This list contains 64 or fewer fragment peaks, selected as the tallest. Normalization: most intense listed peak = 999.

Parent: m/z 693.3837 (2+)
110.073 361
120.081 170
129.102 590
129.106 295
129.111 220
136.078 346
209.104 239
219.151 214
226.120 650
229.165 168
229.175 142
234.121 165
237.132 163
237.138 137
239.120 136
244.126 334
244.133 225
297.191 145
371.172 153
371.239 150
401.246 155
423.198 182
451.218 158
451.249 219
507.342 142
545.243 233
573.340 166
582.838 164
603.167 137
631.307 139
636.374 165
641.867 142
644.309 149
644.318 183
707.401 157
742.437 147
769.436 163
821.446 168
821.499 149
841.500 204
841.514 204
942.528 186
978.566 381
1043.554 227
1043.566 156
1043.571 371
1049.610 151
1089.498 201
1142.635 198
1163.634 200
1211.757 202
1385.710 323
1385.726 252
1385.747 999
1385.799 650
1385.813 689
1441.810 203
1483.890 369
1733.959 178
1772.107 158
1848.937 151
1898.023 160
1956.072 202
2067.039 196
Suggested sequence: AATVTGKLVHANFG
Chance of being right: 99%
Chemical formula: C62H100N18O18; Monoisotopic mass: 1384.7463 Da; Explained intensity: 31%; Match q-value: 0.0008; Source protein: Transferrin receptor protein 1 (TFRC, P02786); Precursor neutral mass: 1384.753 Da
Labelled peaks: y5 at 545.243; y6 at 644.318; y9 at 942.528; y10 at 1043.566; y11 at 1142.635; b3 at 244.126; b8 at 742.437; b9 at 841.514; b10 at 978.566; b11 at 1049.610; b12 at 1163.634; b3-H2O at 226.120; b12-H2O²⁺ at 573.340; prec at 1385.747; imm H at 110.073; imm F at 120.081

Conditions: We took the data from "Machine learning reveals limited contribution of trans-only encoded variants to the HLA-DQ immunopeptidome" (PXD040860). Derived from Homo sapiens. Recorded for this sample: run type: fraction series; strain: IHW09100; material: HLA-homozygous B lymphoblastoid cells; medium: RPMI with 15% fetal bovine serum and sodium pyruvate; extract: HLA-DQ-bound peptides (SPVL3 antibody affinity eluate); fraction: RP-HPLC fraction 21. Protease: none. The instrument in this experiment was TripleTOF 5600.